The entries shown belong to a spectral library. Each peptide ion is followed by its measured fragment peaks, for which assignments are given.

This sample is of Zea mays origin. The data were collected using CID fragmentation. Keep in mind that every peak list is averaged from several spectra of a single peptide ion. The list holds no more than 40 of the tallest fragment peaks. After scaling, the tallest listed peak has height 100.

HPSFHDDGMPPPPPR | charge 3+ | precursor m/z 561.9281
282.163 | 11 [y5++]
330.688 | 21 [y6++]
369.217 | 14 [y3]
418.662 | 8 [b7++]
438.169 | 8 [b8-H2O++]
447.173 | 51 [b8++]
449.243 | 6 [y4-NH3]
466.269 | 55 [y4]
469.212 | 7 [b4]
474.693 | 8
498.695 | 12
512.693 | 12 [b9++]
546.294 | 7 [y5-NH3]
584.235 | 6 [internal PSFHD]
606.269 | 6 [b5]
659.233 | 9
660.372 | 100 [y6]
699.264 | 7 [internal PSFHDD]
756.283 | 19
773.849 | 11 [y14++]
790.271 | 6
848.433 | 7 [y8]
859.328 | 5
875.331 | 8 [b8-H2O]
888.326 | 6
893.341 | 23 [b8]
948.381 | 10
963.456 | 4 [y9]
978.374 | 7
996.387 | 12 [a9]
1006.372 | 14 [b9-H2O]
1024.380 | 42 [b9]
1078.485 | 4 [y10]
Chance of being right: 99%

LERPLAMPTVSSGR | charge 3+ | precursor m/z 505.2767
291.189 | 2
319.166 | 7 [y3]
340.704 | 3 [b6++]
352.184 | 13 [y7++]
368.224 | 3
389.172 | 3 [y4-NH3]
399.229 | 7 [b3]
406.197 | 33 [y4]
488.239 | 3 [y5-NH3]
496.280 | 2 [b4]
499.264 | 4 [parent-H2O+++]
531.250 | 2
532.300 | 3
562.287 | 2
567.314 | 3
581.366 | 6 [a5]
588.302 | 6 [y6-H2O]
589.295 | 3
592.340 | 2 [b5-NH3]
606.311 | 54 [y6]
608.380 | 2
609.362 | 15 [b5]
616.295 | 21
636.337 | 2 [y12++]
636.410 | 2
652.404 | 28 [a6]
663.375 | 2 [b6-NH3]
664.403 | 2
680.398 | 100 [b6]
685.351 | 28 [y7-H2O]
698.349 | 3
700.864 | 3 [y13++]
703.362 | 92 [y7]
735.439 | 3
783.444 | 39 [a7]
811.437 | 73 [b7]
834.400 | 3 [y8]
965.512 | 3
991.525 | 5 [b9-H2O]
1009.537 | 7 [b9]
Chance of being right: 99%

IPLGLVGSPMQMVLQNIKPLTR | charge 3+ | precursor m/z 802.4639
486.294 | 61 [y4]
494.323 | 42 [b5]
593.392 | 67 [b6]
614.390 | 47 [y5]
662.352 | 24
727.471 | 24 [y6]
737.446 | 44 [b8]
764.758 | 92 [y21+++]
834.962 | 44 [y14++]
841.510 | 44 [y7]
906.985 | 81 [y16++]
907.484 | 100 [y16++ isotope]
956.513 | 53 [y17++]
969.569 | 36 [y8]
1013.562 | 21
1041.569 | 38 [y19++]
1082.655 | 28 [y9]
1094.598 | 22
1098.106 | 29 [y20++]
1181.719 | 20 [y10]
Chance of being right: 99%

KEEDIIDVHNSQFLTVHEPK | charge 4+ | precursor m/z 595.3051
244.160 | 21 [y2]
267.103 | 24 [internal HE]
272.167 | 15
355.198 | 20 [y3-H2O]
373.200 | 16 [y3]
502.201 | 21 [b4]
510.259 | 26 [y4]
540.764 | 16
555.295 | 22
591.294 | 21
591.543 | 18
597.792 | 15
609.326 | 21 [y5]
612.317 | 33
615.287 | 26 [b5]
640.799 | 35 [b11++]
649.316 | 26
650.329 | 16 [y11++]
685.416 | 15
690.836 | 19
695.814 | 20 [b12-H2O++]
696.320 | 30 [b12-NH3++]
696.828 | 31 [b12-NH3++ isotope]
704.829 | 36 [b12++]
705.330 | 62 [b12++ isotope]
710.374 | 100 [y6]
711.365 | 15
712.371 | 16
712.673 | 19
728.349 | 43
778.361 | 34 [b13++]
823.449 | 23 [y7]
824.456 | 31
825.908 | 12 [y14++]
842.369 | 57
843.387 | 61 [b7]
885.424 | 13 [b15++]
896.401 | 15
976.525 | 35
989.434 | 30
Chance of being right: 99%

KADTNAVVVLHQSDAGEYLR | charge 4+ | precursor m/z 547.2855
451.260 | 26 [y3]
513.221 | 28 [b5-NH3]
530.250 | 47 [b5]
542.293 | 20
571.250 | 15
573.292 | 22 [a6]
580.299 | 28 [y4]
583.273 | 15 [b6-H2O]
584.257 | 33 [b6-NH3]
588.267 | 50 [y10++]
601.285 | 100 [b6]
612.372 | 57
636.295 | 19 [y11-NH3++]
637.322 | 42 [y5]
638.844 | 16 [b12++]
644.808 | 41 [y11++]
694.339 | 40 [y12++]
700.353 | 43 [b7]
708.353 | 40 [y6]
714.375 | 20
743.872 | 89 [y13++]
779.381 | 17
793.406 | 16 [y14++]
861.406 | 23
910.413 | 50 [y8]
1038.466 | 45 [y9]
Chance of being right: 99%